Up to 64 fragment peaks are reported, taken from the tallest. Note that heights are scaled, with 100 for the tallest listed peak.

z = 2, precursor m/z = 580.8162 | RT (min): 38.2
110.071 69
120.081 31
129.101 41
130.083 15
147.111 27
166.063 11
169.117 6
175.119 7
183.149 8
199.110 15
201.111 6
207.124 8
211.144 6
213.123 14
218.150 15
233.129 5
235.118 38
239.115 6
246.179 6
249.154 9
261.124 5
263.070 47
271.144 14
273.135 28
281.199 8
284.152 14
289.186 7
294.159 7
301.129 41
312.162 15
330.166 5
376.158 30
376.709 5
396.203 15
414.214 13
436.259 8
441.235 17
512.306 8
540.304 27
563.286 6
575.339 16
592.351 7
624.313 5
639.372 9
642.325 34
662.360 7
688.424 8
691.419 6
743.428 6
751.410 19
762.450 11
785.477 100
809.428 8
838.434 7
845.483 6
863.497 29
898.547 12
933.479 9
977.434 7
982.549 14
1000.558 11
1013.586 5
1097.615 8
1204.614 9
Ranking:
  M[+15.9949]DLPITEVVK (high, 99%)
Molecular formula: C51H89N11O17S
Calculated monoisotopic mass: 1159.6159 Da
Neutral mass: 1159.618 Da
Peak annotations:
mz,ion
129.101,y1-H2O
147.111,y1
246.179,y2
263.070,b2
330.166,internal TEV
376.158,b3
441.235,internal PITE
540.304,internal PITEV
575.339,y5
639.372,internal PITEVV
688.424,y6
785.477,y7
898.547,y8
1013.586,y9

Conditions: The proteins underwent trypsin digestion.